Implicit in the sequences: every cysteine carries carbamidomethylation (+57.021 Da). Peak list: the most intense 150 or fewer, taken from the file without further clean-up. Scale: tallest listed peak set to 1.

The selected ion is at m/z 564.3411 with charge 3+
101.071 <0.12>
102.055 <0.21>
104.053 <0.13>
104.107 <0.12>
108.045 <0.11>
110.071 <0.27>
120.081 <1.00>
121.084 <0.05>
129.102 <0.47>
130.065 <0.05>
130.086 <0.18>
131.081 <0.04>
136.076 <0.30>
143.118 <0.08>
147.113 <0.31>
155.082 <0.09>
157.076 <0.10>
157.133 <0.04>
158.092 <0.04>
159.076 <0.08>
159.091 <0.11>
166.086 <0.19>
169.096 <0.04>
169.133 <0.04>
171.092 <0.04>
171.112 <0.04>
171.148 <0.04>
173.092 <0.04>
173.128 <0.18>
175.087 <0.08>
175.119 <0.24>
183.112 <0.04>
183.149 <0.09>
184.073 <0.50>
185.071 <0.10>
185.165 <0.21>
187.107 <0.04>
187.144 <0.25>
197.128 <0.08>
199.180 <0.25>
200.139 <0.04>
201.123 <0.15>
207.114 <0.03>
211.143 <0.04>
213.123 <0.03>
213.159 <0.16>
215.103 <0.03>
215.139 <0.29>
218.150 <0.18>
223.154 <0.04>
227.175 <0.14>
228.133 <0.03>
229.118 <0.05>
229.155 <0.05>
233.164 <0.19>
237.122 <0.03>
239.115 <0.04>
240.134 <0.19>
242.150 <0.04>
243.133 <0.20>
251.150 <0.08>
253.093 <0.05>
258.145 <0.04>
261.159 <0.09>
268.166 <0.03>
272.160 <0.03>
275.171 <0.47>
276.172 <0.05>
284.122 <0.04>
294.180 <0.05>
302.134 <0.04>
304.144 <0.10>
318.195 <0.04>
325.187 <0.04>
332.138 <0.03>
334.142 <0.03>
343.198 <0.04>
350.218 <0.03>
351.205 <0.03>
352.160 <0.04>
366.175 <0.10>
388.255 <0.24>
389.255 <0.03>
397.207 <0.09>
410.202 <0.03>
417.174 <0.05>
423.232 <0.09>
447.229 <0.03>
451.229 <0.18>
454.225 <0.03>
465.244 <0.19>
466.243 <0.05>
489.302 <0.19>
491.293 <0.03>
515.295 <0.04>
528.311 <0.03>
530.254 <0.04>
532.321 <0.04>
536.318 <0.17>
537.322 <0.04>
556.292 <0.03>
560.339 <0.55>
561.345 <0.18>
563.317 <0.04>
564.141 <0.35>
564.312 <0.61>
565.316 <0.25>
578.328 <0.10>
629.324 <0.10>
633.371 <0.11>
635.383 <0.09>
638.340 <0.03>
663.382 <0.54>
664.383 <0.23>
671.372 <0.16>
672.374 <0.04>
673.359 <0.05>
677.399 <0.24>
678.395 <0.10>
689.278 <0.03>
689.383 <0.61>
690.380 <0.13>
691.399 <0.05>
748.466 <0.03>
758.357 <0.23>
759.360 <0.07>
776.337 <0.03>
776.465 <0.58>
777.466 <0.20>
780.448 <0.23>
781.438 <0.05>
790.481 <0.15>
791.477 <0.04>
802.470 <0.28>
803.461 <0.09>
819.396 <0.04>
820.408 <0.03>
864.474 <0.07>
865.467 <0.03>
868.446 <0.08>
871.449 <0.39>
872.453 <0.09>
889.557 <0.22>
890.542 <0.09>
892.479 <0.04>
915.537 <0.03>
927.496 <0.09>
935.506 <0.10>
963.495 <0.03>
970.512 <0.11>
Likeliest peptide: VVDHLVLLLEATLGAK - secure
Mass error: -0.8 ppm
Matched intensity: 39%
Cleavages seen: 11 of 15
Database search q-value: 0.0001
Source protein: Dynein heavy chain, cytoplasmic (ro-1, P45443)
Annotation:
102.055	immonium E
110.071	immonium H
129.102	y1-18
130.086	y1-17
147.113	y1
171.148	a2
200.139	y2-18
201.123	y2-17
218.150	y2
242.150	internal LGA
258.145	y3-17
272.160	y6-17^2
275.171	y3
276.172	y3+i
284.122	internal EAT-18
302.134	internal EAT
343.198	internal ATLG
350.218	internal HLV
352.160	internal VDH
366.175	internal DHL
388.255	y4
389.255	y4+i
423.232	a4
451.229	b4
465.244	internal VDHL
466.243	internal VDHL+i
489.302	y5
560.339	y6
561.345	y6+i
635.383	a6
663.382	b6
664.383	b6+i
671.372	y7-18
672.374	y7-18+i
689.383	y7
690.380	y7+i
748.466	a7
776.465	b7
777.466	b7+i
802.470	y8
889.557	b8

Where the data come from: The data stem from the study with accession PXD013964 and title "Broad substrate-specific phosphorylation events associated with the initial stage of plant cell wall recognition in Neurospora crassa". The sample comes from Neurospora crassa. The protease used was trypsin. Run on Q Exactive.